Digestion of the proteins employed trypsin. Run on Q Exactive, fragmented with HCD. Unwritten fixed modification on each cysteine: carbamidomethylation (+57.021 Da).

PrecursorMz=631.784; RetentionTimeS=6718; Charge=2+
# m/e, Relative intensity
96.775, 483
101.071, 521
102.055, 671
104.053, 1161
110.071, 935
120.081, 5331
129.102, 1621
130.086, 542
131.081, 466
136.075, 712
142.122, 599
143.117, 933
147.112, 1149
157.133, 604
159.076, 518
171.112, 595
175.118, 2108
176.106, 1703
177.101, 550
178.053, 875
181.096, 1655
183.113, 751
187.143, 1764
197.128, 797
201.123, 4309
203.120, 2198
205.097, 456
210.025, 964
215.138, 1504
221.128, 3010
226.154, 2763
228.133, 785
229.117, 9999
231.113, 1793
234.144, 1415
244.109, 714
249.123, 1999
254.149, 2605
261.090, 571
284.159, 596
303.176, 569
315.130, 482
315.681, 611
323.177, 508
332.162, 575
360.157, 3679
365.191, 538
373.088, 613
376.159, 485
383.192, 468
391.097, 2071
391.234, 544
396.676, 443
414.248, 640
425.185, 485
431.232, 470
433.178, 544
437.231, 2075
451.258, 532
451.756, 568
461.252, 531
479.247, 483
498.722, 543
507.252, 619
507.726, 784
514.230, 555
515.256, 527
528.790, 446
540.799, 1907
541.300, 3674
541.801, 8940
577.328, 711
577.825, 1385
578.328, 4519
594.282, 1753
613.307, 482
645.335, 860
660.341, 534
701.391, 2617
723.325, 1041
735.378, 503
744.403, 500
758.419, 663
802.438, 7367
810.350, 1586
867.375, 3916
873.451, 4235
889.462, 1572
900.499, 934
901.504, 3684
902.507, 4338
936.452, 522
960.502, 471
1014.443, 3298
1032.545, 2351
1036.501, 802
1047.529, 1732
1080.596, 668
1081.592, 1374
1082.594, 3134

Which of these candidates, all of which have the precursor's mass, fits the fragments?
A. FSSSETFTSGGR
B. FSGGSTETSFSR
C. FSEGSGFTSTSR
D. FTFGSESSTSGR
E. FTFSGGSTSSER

Pick D, FTFGSESSTSGR. How many b and y ions match? 1 for A, 1 for B, 1 for C, 9 for D and 6 for E.

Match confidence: very high, 99%
Peaks accounted for: 102.06 = E immonium, 120.08 = F immonium, 175.12 = y1, 221.13 = a2, 231.11 = b2-H2O, 249.12 = b2, 396.68 = y8-H2O++, 425.19 = y9-H2O++, 498.72 = y10-H2O++, 507.25 = y5, 507.73 = y10++, 594.28 = y6, 723.33 = y7, 810.35 = y8, 867.38 = y9, 1014.44 = y10